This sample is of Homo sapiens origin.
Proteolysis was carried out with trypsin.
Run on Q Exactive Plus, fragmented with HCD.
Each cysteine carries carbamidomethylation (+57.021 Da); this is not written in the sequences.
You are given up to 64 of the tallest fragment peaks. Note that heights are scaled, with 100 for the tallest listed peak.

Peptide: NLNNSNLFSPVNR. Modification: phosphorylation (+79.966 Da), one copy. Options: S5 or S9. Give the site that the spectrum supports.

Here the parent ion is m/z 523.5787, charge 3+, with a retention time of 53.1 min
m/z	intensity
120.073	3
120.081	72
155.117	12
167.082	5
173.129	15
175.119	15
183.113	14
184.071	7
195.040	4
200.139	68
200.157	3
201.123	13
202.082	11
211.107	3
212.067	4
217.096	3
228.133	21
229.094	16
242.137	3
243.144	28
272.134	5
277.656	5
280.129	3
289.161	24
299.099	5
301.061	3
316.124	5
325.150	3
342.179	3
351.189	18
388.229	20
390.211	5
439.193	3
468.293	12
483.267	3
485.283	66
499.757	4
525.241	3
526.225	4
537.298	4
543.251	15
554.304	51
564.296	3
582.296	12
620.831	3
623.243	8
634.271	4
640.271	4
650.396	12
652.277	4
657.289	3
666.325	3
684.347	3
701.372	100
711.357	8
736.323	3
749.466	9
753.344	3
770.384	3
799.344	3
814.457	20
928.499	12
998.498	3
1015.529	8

A modification at S9 accounts for b5 at 543.251, y5 at 652.277 and y6 at 799.344, whereas one at S5 does not. S9 carries the modification: NLNNSNLFS(ph)PVNR.

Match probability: 99%
Peak assignments: 120.08 (F immonium) | 175.12 (y1) | 184.07 (int(NS-H2O)) | 200.14 (a2) | 202.08 (int(NS)) | 211.11 (b2-NH3) | 228.13 (b2) | 229.09 (int(NN)) | 243.14 (y4^2+) | 272.13 (y2-NH3) | 277.66 (y5-H3PO4^2+) | 289.16 (y2) | 316.12 (int(NNS)) | 325.15 (b3-NH3) | 342.18 (b3) | 351.19 (y6-H3PO4^2+) | 388.23 (y3) | 439.19 (b4-NH3) | 485.28 (y4) | 525.24 (b5-H2O) | 526.23 (b5-NH3) | 543.25 (b5) | 554.30 (y5-H3PO4) | 634.27 (y5-H2O) | 640.27 (b6-NH3) | 652.28 (y5) | 657.29 (b6) | 701.37 (y6-H3PO4) | 753.34 (b7-NH3) | 770.38 (b7) | 799.34 (y6) | 814.46 (y7-H3PO4) | 928.50 (y8-H3PO4) | 1015.53 (y9-H3PO4)